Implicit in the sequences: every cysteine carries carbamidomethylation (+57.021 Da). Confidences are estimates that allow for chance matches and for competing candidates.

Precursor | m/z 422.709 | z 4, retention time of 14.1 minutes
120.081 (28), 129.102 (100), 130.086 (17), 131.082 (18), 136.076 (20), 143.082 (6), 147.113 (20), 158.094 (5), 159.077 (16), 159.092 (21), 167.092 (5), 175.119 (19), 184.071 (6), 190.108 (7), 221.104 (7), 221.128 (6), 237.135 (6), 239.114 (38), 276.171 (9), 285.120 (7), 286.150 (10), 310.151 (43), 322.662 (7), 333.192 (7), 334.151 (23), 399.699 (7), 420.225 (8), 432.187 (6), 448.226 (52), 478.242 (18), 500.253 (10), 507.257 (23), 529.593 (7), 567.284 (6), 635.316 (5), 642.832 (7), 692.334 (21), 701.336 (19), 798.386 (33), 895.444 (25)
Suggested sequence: TGGSTFKNPPGHSSWK
Confidence: almost certain
Competing matches: none in contention
Modified residues: none
Chemical formula: C75H110N22O23
Calculated monoisotopic mass: 1686.8114 Da
Share of listed intensity explained: 62%
Bonds covered: 11 of 15
Protein: UDP-N-acetylenolpyruvoylglucosamine reductase (murB, B8H085)
Residues: 220-235
Measured neutral mass: 1686.807 Da
Order not fixed by the main ion series: G3-T5, F6-N8
Assigned peaks: 120.081 is imm F | 129.102 is y1-H2O | 130.086 is y1-NH3 | 131.082 is a2 | 147.113 is y1 | 159.077 is b2 | 159.092 is imm W | 276.171 is internal FK | 285.120 is b4-H2O | 322.662 is y5(2+) | 333.192 is y2 | 399.699 is y7(2+) | 420.225 is y3 | 448.226 is y8(2+) | 507.257 is y4 | 529.593 is y15(3+) | 642.832 is y11(2+) | 701.336 is y6 | 798.386 is y7 | 895.444 is y8

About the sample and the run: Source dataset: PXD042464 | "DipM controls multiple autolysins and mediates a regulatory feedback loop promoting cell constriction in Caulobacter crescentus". Organism of origin: Caulobacter vibrioides. Sample details: strain: NA1000 derivative; material: cells; extract: anti-FLAG co-immunoprecipitation after formaldehyde crosslinking. Protease for the digest: trypsin. Fragmentation: HCD; instrument: Q Exactive Plus.